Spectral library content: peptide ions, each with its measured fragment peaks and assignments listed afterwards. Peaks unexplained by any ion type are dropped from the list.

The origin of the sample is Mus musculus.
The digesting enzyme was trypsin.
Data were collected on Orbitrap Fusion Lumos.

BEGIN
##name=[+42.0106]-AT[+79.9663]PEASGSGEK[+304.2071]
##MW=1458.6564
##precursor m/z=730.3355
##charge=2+
mass/charge,abundance,label
159.076,25,internal AS
187.071,22,internal GE
197.092,123,b2-H3PO4+
199.108,336,internal PE-CO
209.092,29,internal PE-H2O
227.103,748,internal PE
294.145,752,b3-H3PO4+
295.069,49,b2+
298.140,498,internal PEA
305.214,154,cleaved tag
385.172,119,internal PEAS
392.121,31,b3+
423.187,736,b4-H3PO4+
451.320,695,y1+
461.251,28,y7-H2O++
493.170,55,a4+
494.225,355,b5-H3PO4+
521.165,152,b4+
562.353,36,y2-H2O+
574.300,125,y9-H2O++
580.363,198,y2+
581.256,127,b6-H3PO4+
583.305,166,y9++
624.824,102,y10-H3PO4++
637.384,606,y3+
638.278,44,b7-H3PO4+
681.348,76,precursor-H3PO4++
706.406,44,y4-H2O+
724.416,368,y4+
763.427,84,y5-H2O+
781.437,849,y5+
850.459,128,y6-H2O+
868.469,999,y6+
921.495,110,y7-H2O+
939.506,641,y7+
1050.537,114,y8-H2O+
1068.548,163,y8+
1165.600,37,y9+
END
Confidence in the match: 99%